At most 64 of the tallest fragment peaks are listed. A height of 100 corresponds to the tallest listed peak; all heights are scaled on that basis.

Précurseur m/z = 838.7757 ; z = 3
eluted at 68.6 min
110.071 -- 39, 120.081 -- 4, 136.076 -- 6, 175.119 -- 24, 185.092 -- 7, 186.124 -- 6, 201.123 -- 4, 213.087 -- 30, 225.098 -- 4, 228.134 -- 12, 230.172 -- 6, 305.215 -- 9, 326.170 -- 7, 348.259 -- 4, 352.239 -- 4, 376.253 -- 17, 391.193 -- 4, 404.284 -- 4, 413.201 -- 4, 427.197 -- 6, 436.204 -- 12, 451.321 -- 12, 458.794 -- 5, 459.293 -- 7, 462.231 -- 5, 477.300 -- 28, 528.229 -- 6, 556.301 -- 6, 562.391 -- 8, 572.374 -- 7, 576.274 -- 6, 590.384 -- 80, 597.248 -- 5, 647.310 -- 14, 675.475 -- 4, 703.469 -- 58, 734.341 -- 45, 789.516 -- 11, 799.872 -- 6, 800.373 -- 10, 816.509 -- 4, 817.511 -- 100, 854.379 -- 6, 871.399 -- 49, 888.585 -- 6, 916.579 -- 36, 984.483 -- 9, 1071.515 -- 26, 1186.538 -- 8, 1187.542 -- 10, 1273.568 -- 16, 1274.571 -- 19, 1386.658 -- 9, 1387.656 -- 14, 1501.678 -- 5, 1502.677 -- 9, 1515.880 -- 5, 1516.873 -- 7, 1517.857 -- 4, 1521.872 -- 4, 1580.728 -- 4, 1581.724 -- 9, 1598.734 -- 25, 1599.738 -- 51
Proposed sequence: (tmtpro)-ATLLNVPDLSDSIHSANASER (secure, 99%)
Modifications: a TMTpro tag on the N-terminus | Explained intensity: 86% | Backbone bonds with an ion: 19 of 20 | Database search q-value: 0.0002 | Protein match: Tight junction protein 1 (TJP1, Q07157) | Location: 266-286 | Measured neutral mass: 2513.305 Da
Matched peaks:
b5 817.511
b3 590.384
b4 703.469
y8 871.399
y7 734.341
immonium H 110.071
b6 916.579
internal-PD 213.087
b2 477.300
y10 1071.515
y15 1598.734
y1 175.119
y12+i 1274.571
b1 376.253
y12 1273.568
y13+i 1387.656
y6 647.310
internal-LN 228.134
y8(2+) 436.204
a5 789.516
y11+i 1187.542
y15(2+)+i 800.373
y15-NH3 1581.724
y9 984.483
intact tag 305.215
y13 1386.658
y14+i 1502.677
y11 1186.538
a3 562.391
b2-H2O 459.293
b3-H2O 572.374
internal-PDL 326.170
internal-PD-CO 185.092
internal-PDLSD 528.229
y8-NH3 854.379
y5 576.274
y15(2+) 799.872
a6 888.585
y8-H2O(2+) 427.197
y14 1501.678
y4 462.231
internal-HS 225.098
a1 348.259
internal-PDLS 413.201
a4 675.475
y15-H2O 1580.728
y3 391.193
internal-LS 201.123

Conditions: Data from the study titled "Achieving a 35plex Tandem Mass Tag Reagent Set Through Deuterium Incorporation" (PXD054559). Organism of origin: Homo sapiens. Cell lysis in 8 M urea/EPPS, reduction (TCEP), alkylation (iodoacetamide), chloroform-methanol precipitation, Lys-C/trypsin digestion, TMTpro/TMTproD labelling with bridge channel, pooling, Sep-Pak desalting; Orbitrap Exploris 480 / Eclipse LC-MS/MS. Sample conditions: material: cells. Proteolysis: trypsin. Fragmentation by HCD.